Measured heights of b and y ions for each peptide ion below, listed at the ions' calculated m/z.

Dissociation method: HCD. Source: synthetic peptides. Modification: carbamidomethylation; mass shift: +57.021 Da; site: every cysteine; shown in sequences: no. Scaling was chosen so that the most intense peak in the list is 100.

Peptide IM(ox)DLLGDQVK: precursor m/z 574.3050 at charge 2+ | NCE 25
147.113[7%] y1; 246.181[3%] y2; 261.127[35%] b2; 374.240[5%] y3
376.154[32%] b3; 489.238[24%] b4; 489.267[3%] y4; 517.763[28%] y9++
546.288[54%] y5; 602.322[10%] b5; 659.372[44%] y6; 772.456[17%] y7
774.370[2%] b7; 887.483[100%] y8; 902.429[2%] b8; 1001.497[3%] b9
1034.519[19%] y9

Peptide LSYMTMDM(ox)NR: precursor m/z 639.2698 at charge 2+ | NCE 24
175.119[4%] y1; 201.123[18%] b2; 364.187[27%] b3; 436.197[4%] y3
495.227[6%] b4; 539.212[30%] y8++; 551.224[23%] y4; 596.275[5%] b5
682.265[35%] y5; 783.312[100%] y6; 914.353[47%] y7; 1077.416[29%] y8
1164.448[12%] y9

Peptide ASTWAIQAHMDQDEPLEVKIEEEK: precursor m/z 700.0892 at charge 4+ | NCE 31
147.113[70%] y1; 159.076[38%] b2; 276.155[59%] y2; 405.198[15%] y3
437.748[20%] y7++; 517.241[11%] b5; 534.241[34%] y4; 607.337[100%] y10++
611.293[8%] y15+++; 647.325[55%] y5; 656.979[9%] y16+++; 671.859[16%] y11++
680.658[19%] y17+++; 717.677[37%] b19+++; 723.344[30%] y18+++; 729.372[10%] y12++
755.372[8%] b20+++; 761.039[46%] y19+++; 775.420[60%] y6; 784.718[75%] y20+++
793.401[9%] y13++; 846.744[27%] y21+++; 850.915[20%] y14++; 874.488[64%] y7
880.427[11%] y22+++; 916.435[29%] y15++; 984.965[28%] y16++; 1003.531[51%] y8
1020.483[32%] y17++; 1076.012[14%] b19++; 1116.615[18%] y9; 1132.554[11%] b20++
1176.573[12%] y20++; 1213.667[57%] y10